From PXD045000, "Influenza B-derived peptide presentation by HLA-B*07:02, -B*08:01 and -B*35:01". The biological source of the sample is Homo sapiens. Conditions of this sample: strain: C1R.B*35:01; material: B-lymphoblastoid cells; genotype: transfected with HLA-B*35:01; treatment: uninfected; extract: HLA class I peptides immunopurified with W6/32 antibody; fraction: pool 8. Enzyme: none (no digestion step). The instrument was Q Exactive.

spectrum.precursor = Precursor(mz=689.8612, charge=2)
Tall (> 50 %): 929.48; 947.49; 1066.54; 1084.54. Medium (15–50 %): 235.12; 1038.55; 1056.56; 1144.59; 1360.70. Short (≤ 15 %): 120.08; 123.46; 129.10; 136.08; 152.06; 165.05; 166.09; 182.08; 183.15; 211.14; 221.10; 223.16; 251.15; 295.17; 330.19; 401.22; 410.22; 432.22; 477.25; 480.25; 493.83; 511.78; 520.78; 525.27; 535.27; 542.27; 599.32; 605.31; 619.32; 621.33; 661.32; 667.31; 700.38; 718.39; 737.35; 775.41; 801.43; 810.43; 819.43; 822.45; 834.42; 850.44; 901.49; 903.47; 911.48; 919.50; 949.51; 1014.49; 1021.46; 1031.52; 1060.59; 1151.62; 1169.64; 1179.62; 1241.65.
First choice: HPIQELTQHIY
ID confidence: secure
PTMs: none
Monoisotopic mass: 1377.7041 Da
Error: +2.7 ppm
Matched intensity: 76%
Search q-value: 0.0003
From protein: Sphingomyelin phosphodiesterase 2 (SMPD2, O60906)
Location: 88-98
Organism: Homo sapiens
Precursor neutral mass: 1377.708 Da
Fragment assignments: b(8) = 947.49, b(8)-H2O = 929.48, b(9) = 1084.54, b(9)-H2O = 1066.54, b(2) = 235.12, a(9) = 1056.56, y(9) = 1144.59, y(10) = 1241.65, b(10)-H2O = 1179.62, b(7)-H2O = 801.43, y(3) = 432.22, b(3)-H2O = 330.19, HI internal = 251.15, b(10)^2+ = 599.32, y(8) = 1031.52, y(2) = 295.17, immonium Y = 136.08, PI-CO internal = 183.15, y(7) = 903.47, y(1) = 182.08, HI-CO internal = 223.16, b(7)-H2O^2+ = 401.22, y(10)^2+ = 621.33, b(7) = 819.43, b(5) = 605.31, y(8)-NH3 = 1014.49, b(6) = 718.39, y(5) = 661.32, a(8) = 919.50, LTQH internal = 480.25, PI internal = 211.14, b(6)-H2O = 700.38, b(7)^2+ = 410.22